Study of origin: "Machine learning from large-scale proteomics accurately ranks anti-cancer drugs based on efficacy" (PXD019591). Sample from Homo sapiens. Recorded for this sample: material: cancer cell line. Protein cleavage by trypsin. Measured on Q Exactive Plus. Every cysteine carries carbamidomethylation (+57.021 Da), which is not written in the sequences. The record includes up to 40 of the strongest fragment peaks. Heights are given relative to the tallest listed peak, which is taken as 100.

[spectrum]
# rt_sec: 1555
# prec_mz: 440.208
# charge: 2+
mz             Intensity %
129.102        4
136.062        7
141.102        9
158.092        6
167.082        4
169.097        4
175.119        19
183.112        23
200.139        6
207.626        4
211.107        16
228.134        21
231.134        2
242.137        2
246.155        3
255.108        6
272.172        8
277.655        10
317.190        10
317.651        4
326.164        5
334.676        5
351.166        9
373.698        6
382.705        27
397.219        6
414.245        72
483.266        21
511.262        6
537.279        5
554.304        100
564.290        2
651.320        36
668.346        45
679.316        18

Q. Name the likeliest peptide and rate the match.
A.
* LNAS[Phospho]PAAR: 99%

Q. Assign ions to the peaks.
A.
141.102 → internal PA-CO
158.092 → y1-NH3
169.097 → internal PA
175.119 → y1
200.139 → a2
207.626 → y4++
211.107 → b2-NH3
228.134 → b2
242.137 → y5-H3PO4++
246.155 → y2
277.655 → y6-H3PO4++
317.190 → y3
334.676 → y7-H3PO4++
397.219 → y4-NH3
414.245 → y4
483.266 → y5-H3PO4
554.304 → y6-H3PO4
668.346 → y7-H3PO4

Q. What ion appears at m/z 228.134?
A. m/z 228.134 is due to b2, that is, the first 2 residues (LN), charge 1+.

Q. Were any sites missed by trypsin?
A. No missed cleavages.